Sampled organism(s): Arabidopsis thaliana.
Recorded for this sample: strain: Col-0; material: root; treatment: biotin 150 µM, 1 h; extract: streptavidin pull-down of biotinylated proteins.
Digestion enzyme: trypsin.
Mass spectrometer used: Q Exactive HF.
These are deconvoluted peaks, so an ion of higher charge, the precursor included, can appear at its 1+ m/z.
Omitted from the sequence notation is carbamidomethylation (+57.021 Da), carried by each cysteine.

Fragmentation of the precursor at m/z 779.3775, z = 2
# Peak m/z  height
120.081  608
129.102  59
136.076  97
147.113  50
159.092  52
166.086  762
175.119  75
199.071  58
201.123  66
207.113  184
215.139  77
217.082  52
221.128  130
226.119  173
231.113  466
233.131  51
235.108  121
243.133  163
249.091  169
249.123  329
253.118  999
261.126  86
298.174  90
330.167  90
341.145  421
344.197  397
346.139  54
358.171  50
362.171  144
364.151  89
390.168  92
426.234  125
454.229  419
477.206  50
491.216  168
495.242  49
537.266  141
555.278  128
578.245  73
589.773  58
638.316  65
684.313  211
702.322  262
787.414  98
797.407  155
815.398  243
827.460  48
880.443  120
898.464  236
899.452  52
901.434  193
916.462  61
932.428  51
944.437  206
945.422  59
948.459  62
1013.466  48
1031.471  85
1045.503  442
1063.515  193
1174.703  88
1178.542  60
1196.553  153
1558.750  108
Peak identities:
imm F	120.081
y1	166.086
int(ES-H2O)	199.071
int(TI)	215.139
int(ES)	217.082
a2	221.128
int(PQ)	226.119
b2-H2O	231.113
int(M[Oxidation]L-CO)	233.131
y2-H2O	235.108
int(LE)	243.133
int(TM[Oxidation])	249.091
b2	249.123
y2	253.118
int(M[Oxidation]L)	261.126
int(DIT)	330.167
int(PQD)	341.145
b3-H2O	344.197
y3-H2O	364.151
int(M[Oxidation]LE)	390.168
int(IPQD)	454.229
int(TM[Oxidation]LE)	491.216
y4	495.242
int(PQDIT)	555.278
b7-H2O	797.407
b8-H2O	898.464
b8-NH3	899.452
b8	916.462
b9-H2O	1045.503
b9	1063.515
y10-H2O	1178.542
y10	1196.553
Ranking:
1. FTIPQDITM[Oxidation]LESF, probability 99%
Molecular formula: C71H108N14O23S
Calculated mass: 1556.7432 Da
Mass error: -1.8 ppm
Bond coverage: 6 of 12
Measured neutral mass: 1556.740 Da
Order not shown by the fragments: F1-T2, P4-T8, L10-E11